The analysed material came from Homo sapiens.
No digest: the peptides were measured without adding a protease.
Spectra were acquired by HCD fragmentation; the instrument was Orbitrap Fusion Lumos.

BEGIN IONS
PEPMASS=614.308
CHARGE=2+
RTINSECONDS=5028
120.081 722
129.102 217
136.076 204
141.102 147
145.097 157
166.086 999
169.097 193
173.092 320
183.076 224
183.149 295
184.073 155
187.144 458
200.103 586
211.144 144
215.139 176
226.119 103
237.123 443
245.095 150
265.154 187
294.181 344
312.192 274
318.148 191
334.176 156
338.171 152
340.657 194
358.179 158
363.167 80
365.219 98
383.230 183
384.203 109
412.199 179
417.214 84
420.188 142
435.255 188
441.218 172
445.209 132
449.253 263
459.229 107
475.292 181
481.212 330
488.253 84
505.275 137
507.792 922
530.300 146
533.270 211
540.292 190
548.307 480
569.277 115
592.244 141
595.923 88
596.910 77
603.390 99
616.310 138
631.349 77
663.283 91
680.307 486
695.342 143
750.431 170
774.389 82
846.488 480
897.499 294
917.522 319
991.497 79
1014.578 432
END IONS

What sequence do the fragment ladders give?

The 2+ precursor ion, m/z 614.308, has neutral mass 1226.601 Da.

We read the y series from the C-terminus, starting from water plus a proton (19.018):
y1 166.086: +147.068 = F
y2 237.123: +71.037 = A
y3 338.171: +101.048 = T
y5 548.307: +210.136 = perhaps L/I + P (order unknown)
y6 695.342: +147.035 = M(+15.99)
Delta (MH+ - last y): 532.27 = a stretch that the mass alone does not identify

b fragments, read from the N-terminus, starting with one proton (1.007):
b2 200.103: +199.096 = perhaps A + Q (order unknown)
b3 363.167: +163.064 = Y
b4 420.188: +57.021 = G
b5 533.270: +113.082 = L/I
b6 680.307: +147.037 = M(+15.99)
b ion 991.497: +311.190 = a stretch that the mass alone does not identify
Remainder from the last b ion to MH+ minus water: 218.10 = perhaps A + F (order unknown)

Partial sequence: {199.096}YGLM[+15.9949]{210.136}TAF. L is written for L/I.

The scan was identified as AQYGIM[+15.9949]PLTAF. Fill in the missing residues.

199.096: AQ, 199.096 by calculation
210.136: PL, 210.137 by calculation
Peptide mass: 1226.601 Da (calculated).

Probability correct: 0.99
Fragment annotation: 120.081: immonium F, 136.076: immonium Y, 166.086: y1+, 183.076: b2-NH3+, 200.103: b2+, 237.123: y2+, 294.181: int PLT-H2O, 312.192: int PLT, 318.148: int GIM[+15.9949], 334.176: int YGI, 338.171: y3+, 358.179: int IM[+15.9949]P, 363.167: b3+, 383.230: int PLTA, 420.188: b4+, 459.229: int M[+15.9949]PLT, 481.212: int YGIM[+15.9949], 505.275: a5+, 530.300: y5-H2O+, 533.270: b5+, 548.307: y5+, 616.310: b6-CH4SO+, 631.349: y6-CH4SO+, 663.283: b6-NH3+, 680.307: b6+, 695.342: y6+, 991.497: b9+